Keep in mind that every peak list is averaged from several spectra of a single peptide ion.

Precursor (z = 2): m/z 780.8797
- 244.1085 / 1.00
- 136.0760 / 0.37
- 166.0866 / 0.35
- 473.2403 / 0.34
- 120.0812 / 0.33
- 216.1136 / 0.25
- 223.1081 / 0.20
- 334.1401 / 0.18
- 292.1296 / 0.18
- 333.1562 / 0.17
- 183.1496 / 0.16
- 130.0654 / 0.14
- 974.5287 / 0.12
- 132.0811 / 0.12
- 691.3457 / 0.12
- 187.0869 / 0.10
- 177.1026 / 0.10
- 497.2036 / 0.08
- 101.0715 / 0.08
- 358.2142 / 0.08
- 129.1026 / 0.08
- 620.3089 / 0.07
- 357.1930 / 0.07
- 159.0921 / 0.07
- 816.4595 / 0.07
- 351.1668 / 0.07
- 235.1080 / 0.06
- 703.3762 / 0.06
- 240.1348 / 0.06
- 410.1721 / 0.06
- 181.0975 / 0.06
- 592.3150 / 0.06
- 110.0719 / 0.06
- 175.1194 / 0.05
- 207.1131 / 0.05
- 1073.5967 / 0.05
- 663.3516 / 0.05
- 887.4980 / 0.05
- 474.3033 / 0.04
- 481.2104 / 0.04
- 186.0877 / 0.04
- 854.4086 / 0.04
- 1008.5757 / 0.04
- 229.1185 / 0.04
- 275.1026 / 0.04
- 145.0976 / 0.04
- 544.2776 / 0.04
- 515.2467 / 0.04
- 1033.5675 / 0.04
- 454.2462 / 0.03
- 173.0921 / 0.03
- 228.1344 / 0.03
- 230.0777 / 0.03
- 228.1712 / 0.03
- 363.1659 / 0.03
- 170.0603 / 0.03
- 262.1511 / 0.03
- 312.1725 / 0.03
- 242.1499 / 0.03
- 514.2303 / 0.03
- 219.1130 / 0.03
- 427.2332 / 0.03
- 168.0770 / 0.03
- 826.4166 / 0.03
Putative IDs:
1) GWLPLFDFAYQGF, firm
Modifications: none | Molecular formula: C80H101N15O18 | Monoisotopic mass: 1559.7449 Da | Bonds covered: 7 of 12 | Protein: Aspartate aminotransferase (aspC, P00509) | Residues: 205-217 | Species: Escherichia coli | Residues the ladder does not order: G1-W2, L5-A9
Marked peaks: 244.1085 b2, 136.0760 Y immonium, 166.0866 y1, 473.2403 internal PLFD, 120.0812 F immonium, 216.1136 a2, 223.1081 y2, 334.1401 y3-NH3, 292.1296 internal YQ, 333.1562 y3-H2O, 691.3457 internal PLFDFA, 497.2036 y4-NH3, 101.0715 Q immonium, 358.2142 internal PLF, 620.3089 internal PLFDF, 357.1930 b3, 159.0921 W immonium, 351.1668 y3, 235.1080 internal AY, 410.1721 internal FDF, 207.1131 internal AY-CO, 481.2104 internal FDFA, 186.0877 internal QG, 454.2462 b4, 363.1659 internal AYQ, 514.2303 y4, 219.1130 internal FA

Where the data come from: Organism of origin: Escherichia coli. Fragmentation: HCD.